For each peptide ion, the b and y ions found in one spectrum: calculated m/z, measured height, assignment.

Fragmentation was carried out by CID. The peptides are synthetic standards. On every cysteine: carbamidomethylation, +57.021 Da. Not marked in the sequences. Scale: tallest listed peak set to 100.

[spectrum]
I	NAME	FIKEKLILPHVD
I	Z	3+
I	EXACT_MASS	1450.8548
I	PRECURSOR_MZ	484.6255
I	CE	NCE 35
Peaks
195.131:1 [b3^2+];
233.113:53 [y2];
234.116:6 [y4^2+];
261.160:12 [b2];
290.658:1 [y5^2+];
323.700:4 [b5^2+];
347.200:2 [y6^2+];
370.172:14 [y3];
380.242:23 [b6^2+];
389.255:2 [b3];
403.742:12 [y7^2+];
436.784:21 [b7^2+];
467.225:73 [y4];
493.326:4 [b8^2+];
518.297:9 [b4];
532.311:3 [y9^2+];
541.852:3 [b9^2+];
580.309:45 [y5];
596.358:100 [y10^2+];
610.382:86 [b10^2+];
646.392:20 [b5];
652.900:14 [y11^2+];
659.916:11 [b11^2+];
693.393:25 [y6];
759.476:8 [b6];
806.477:4 [y7];
872.560:3 [b7];
934.572:1 [y8];
985.644:1 [b8];
1063.615:1 [y9];
1082.697:1 [b9]

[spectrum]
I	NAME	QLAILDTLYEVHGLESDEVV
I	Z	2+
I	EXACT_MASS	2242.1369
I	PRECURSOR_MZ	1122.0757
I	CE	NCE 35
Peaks
313.187:2 [b3];
346.197:1 [y3];
426.271:15 [b4];
461.224:9 [y4];
539.355:12 [b5];
542.269:8 [y10^2+];
548.256:10 [y5];
654.382:18 [b6];
677.299:14 [y6];
688.322:4 [y12^2+];
727.388:4 [b13^2+];
755.430:18 [b7];
783.930:9 [b14^2+];
790.383:10 [y7];
795.388:6 [y14^2+];
847.404:15 [y8];
848.451:18 [b15^2+];
868.514:50 [b8];
909.444:10 [y16^2+];
949.481:31 [b17^2+];
984.463:85 [y9];
1001.504:13 [y18^2+];
1014.002:90 [b18^2+];
1031.577:55 [b9];
1058.046:20 [y19^2+];
1083.532:48 [y10];
1160.620:31 [b10];
1212.574:69 [y11];
1259.688:43 [b11];
1375.638:100 [y12];
1396.747:16 [b12];
1453.769:6 [b13];
1488.722:37 [y13];
1566.853:38 [b14];
1589.769:35 [y14];
1695.895:33 [b15];
1704.796:28 [y15];
1782.927:10 [b16];
1817.880:27 [y16];
1897.954:6 [b17];
1930.964:7 [y17]

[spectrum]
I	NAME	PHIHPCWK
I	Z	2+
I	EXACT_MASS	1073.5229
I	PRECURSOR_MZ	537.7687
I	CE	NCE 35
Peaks
235.119:100 [b2];
243.135:1 [b4^2+];
333.192:7 [y2];
348.203:20 [b3];
364.171:1 [y5^2+];
371.676:1 [b6^2+];
420.713:2 [y6^2+];
464.716:6 [b7^2+];
485.262:51 [b4];
489.242:47 [y7^2+];
493.223:13 [y3];
582.315:1 [b5];
590.276:97 [y4];
727.334:64 [y5];
742.345:7 [b6];
840.419:88 [y6];
928.425:14 [b7];
977.477:3 [y7]

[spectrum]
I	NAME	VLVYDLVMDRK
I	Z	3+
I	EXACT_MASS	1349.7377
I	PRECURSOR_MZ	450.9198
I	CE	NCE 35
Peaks
147.113:1 [y1];
152.111:1 [y2^2+];
213.160:9 [b2];
275.144:1 [y4^2+];
303.214:1 [y2];
312.228:1 [b3];
324.679:1 [y5^2+];
381.221:2 [y6^2+];
418.241:1 [y3];
438.734:1 [y7^2+];
475.292:1 [b4];
520.266:10 [y8^2+];
549.281:1 [y4];
569.800:100 [y9^2+];
590.318:1 [b5];
602.823:1 [b10^2+];
626.342:14 [y10^2+];
648.350:1 [y5];
703.403:1 [b6];
761.434:1 [y6];
802.471:1 [b7];
876.461:1 [y7];
933.511:1 [b8];
1039.524:1 [y8];
1048.538:1 [b9]

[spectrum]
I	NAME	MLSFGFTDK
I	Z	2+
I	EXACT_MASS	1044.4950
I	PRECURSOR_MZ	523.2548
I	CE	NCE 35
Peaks
245.132:22 [b2];
262.140:1 [y2];
284.142:1 [y5^2+];
332.164:4 [b3];
357.676:1 [y6^2+];
363.187:2 [y3];
401.193:1 [y7^2+];
457.735:1 [y8^2+];
479.232:1 [b4];
510.256:4 [y4];
536.254:1 [b5];
567.277:9 [y5];
683.322:1 [b6];
714.346:11 [y6];
784.370:2 [b7];
801.378:100 [y7];
899.397:1 [b8];
914.462:10 [y8]

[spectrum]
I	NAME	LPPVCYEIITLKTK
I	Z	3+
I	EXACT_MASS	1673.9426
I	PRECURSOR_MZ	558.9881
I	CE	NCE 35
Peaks
211.144:4 [b2];
245.173:1 [y4^2+];
248.160:1 [y2];
295.697:1 [y5^2+];
308.197:1 [b3];
352.239:1 [y6^2+];
376.255:1 [y3];
407.265:1 [b4];
408.781:1 [y7^2+];
473.303:1 [y8^2+];
489.340:6 [y4];
567.296:1 [b5];
590.387:3 [y5];
634.850:1 [y10^2+];
684.384:1 [y11^2+];
703.471:2 [y6];
714.402:1 [b12^2+];
730.359:1 [b6];
732.910:100 [y12^2+];
764.926:1 [b13^2+];
781.437:9 [y13^2+];
816.555:1 [y7];
859.402:2 [b7];
945.598:1 [y8];
972.486:1 [b8];
1085.570:1 [b9];
1108.661:1 [y9];
1186.618:1 [b10];
1268.692:1 [y10];
1299.702:1 [b11];
1427.797:1 [b12]

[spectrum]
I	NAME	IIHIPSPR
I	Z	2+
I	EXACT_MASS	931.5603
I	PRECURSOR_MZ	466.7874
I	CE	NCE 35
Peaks
175.119:1 [y1];
227.175:3 [b2];
228.632:1 [y4^2+];
239.163:1 [b4^2+];
272.172:6 [y2];
285.174:1 [y5^2+];
331.205:1 [b6^2+];
353.703:100 [y6^2+];
359.204:1 [y3];
364.234:47 [b3];
379.732:1 [b7^2+];
410.245:7 [y7^2+];
456.257:89 [y4];
477.318:18 [b4];
569.341:25 [y5];
574.371:1 [b5];
661.403:3 [b6];
706.399:18 [y6];
758.456:1 [b7];
819.484:1 [y7]

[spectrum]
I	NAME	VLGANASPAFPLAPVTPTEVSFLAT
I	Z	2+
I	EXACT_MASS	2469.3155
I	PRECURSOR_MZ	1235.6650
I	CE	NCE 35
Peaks
455.261:1 [b5];
526.298:2 [b6];
613.330:3 [b7];
637.356:4 [y6];
781.420:5 [b9];
867.446:3 [y8];
928.489:46 [b10];
964.499:7 [y9];
1025.542:3 [b11];
1065.546:19 [y10];
1138.625:16 [b12];
1164.615:3 [y11];
1209.663:100 [b13];
1261.667:75 [y12];
1306.715:2 [b14];
1332.705:12 [y13];
1405.784:24 [b15];
1506.832:26 [b16];
1542.841:76 [y15];
1603.884:1 [b17];
1689.910:6 [y16];
1704.932:2 [b18];
1833.974:3 [b19];
1858.000:24 [y18];
1933.043:2 [b20];
1945.032:4 [y19]

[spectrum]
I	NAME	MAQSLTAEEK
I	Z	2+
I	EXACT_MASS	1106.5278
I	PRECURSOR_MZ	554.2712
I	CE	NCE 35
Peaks
203.085:14 [b2];
276.155:11 [y2];
331.143:21 [b3];
345.687:1 [y6^2+];
389.203:1 [y7^2+];
405.198:14 [y3];
418.175:11 [b4];
453.232:64 [y8^2+];
476.235:26 [y4];
488.751:8 [y9^2+];
531.260:29 [b5];
577.283:81 [y5];
632.307:10 [b6];
690.367:30 [y6];
703.344:6 [b7];
777.399:100 [y7];
832.387:6 [b8];
905.457:58 [y8];
961.430:7 [b9];
976.495:21 [y9]

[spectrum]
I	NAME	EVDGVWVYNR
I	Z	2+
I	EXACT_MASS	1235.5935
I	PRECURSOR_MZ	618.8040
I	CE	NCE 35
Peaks
175.119:1 [y1];
229.118:2 [b2];
289.162:5 [y2];
344.145:1 [b3];
369.190:1 [y5^2+];
401.167:5 [b4];
418.724:1 [y6^2+];
447.235:1 [y7^2+];
452.225:37 [y3];
500.235:21 [b5];
504.749:2 [y8^2+];
551.294:24 [y4];
554.283:1 [y9^2+];
686.314:6 [b6];
737.373:100 [y5];
785.383:9 [b7];
836.441:3 [y6];
893.463:4 [y7];
948.446:3 [b8];
1008.490:13 [y8];
1062.489:1 [b9];
1107.558:1 [y9]

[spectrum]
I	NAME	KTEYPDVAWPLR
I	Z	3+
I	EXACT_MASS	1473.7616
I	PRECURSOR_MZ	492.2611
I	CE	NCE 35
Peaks
144.605:1 [y2^2+];
175.119:1 [y1];
180.100:1 [b3^2+];
193.132:5 [y3^2+];
230.150:2 [b2];
286.171:34 [y4^2+];
288.203:2 [y2];
310.158:2 [b5^2+];
321.690:23 [y5^2+];
359.193:3 [b3];
367.671:5 [b6^2+];
371.224:4 [y6^2+];
385.256:89 [y3];
417.206:26 [b7^2+];
428.737:1 [y7^2+];
452.724:85 [b8^2+];
477.264:6 [y8^2+];
522.256:16 [b4];
545.764:100 [b9^2+];
558.795:3 [y9^2+];
571.335:81 [y4];
594.290:2 [b10^2+];
619.309:5 [b5];
623.317:2 [y10^2+];
642.372:26 [y5];
650.832:1 [b11^2+];
673.841:2 [y11^2+];
734.336:16 [b6];
741.441:2 [y6];
833.404:32 [b7];
856.468:1 [y7];
904.441:22 [b8];
1090.520:3 [b9]

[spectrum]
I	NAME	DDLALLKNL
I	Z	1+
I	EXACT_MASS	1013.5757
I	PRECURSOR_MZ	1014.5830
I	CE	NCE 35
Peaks
344.145:20 [b3];
374.240:28 [y3];
415.182:41 [b4];
487.324:26 [y4];
528.266:90 [b5];
600.408:19 [y5];
641.350:100 [b6];
671.445:11 [y6];
769.445:9 [b7];
784.529:73 [y7];
883.488:98 [b8];
899.556:25 [y8]

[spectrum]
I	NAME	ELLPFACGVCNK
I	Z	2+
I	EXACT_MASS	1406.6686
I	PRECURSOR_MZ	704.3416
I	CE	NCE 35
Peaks
243.134:10 [b2];
261.156:1 [y2];
356.218:9 [b3];
369.157:1 [y6^2+];
421.186:8 [y3];
453.271:1 [b4];
478.210:1 [y8^2+];
520.255:1 [y4];
526.736:100 [y9^2+];
577.276:8 [y5];
583.278:30 [y10^2+];
600.339:1 [b5];
639.820:1 [y11^2+];
671.376:4 [b6];
737.307:12 [y6];
808.344:11 [y7];
831.407:2 [b7];
888.428:1 [b8];
955.412:3 [y8];
987.497:5 [b9];
1052.465:88 [y9];
1147.527:1 [b10];
1165.549:4 [y10];
1261.570:1 [b11]